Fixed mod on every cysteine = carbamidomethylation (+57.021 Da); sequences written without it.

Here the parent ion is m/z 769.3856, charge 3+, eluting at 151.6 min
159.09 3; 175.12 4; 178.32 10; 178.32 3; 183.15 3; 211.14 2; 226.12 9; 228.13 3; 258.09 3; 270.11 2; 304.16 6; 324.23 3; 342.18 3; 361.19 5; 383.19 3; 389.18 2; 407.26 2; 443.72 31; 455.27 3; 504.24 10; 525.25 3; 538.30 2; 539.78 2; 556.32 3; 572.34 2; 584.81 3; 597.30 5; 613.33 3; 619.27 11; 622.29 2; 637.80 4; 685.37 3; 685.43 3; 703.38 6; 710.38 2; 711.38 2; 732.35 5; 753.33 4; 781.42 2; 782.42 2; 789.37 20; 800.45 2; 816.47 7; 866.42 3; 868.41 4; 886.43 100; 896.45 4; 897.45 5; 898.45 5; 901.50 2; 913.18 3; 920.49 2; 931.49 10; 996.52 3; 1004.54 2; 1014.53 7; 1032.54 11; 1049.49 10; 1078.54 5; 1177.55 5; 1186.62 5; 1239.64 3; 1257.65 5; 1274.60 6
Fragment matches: {"175.12": "y1", "304.16": "y2", "504.24": "y4", "619.27": "y5", "732.35": "y6", "789.37": "y7", "886.43": "y8", "443.72": "y8^2", "1049.49": "y9", "525.25": "y9^2", "1177.55": "y11", "1274.60": "y12", "637.80": "y12^2", "342.18": "b3", "455.27": "b4", "556.32": "b5", "703.38": "b6", "816.47": "b7", "931.49": "b8", "1032.54": "b9", "1186.62": "b11", "1257.65": "b12", "868.41": "y8-H2O", "538.30": "b5-H2O", "685.37": "b6-H2O", "1014.53": "b9-H2O", "1239.64": "b12-H2O", "1004.54": "a9", "183.15": "int PI-CO", "211.14": "int PI", "226.12": "int PGA", "324.23": "int PIL", "383.19": "int PGID", "389.18": "int PGAY", "572.34": "int PILTF", "685.43": "int PILTFI"}
Possible identities:
1. MPILTFIDTPGAYPGIDAEER - 99%
Monoisotopic mass: 2305.1300 Da; Mass error: +2.1 ppm; Matched intensity: 78%; Neutral mass: 2305.135 Da; Residues the ladder does not order: M1-I3, A18-E19
Likely interfering peptide: DNPIQHLTMEQVDAIFSSTR, charge 3, m/z 768.04; its peaks: y5 597.30, y6 710.38, y7 781.42, y8 896.45

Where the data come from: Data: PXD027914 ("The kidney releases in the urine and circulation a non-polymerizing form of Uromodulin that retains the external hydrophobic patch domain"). Protein digestion was performed with trypsin. The peptide ions were fragmented by HCD.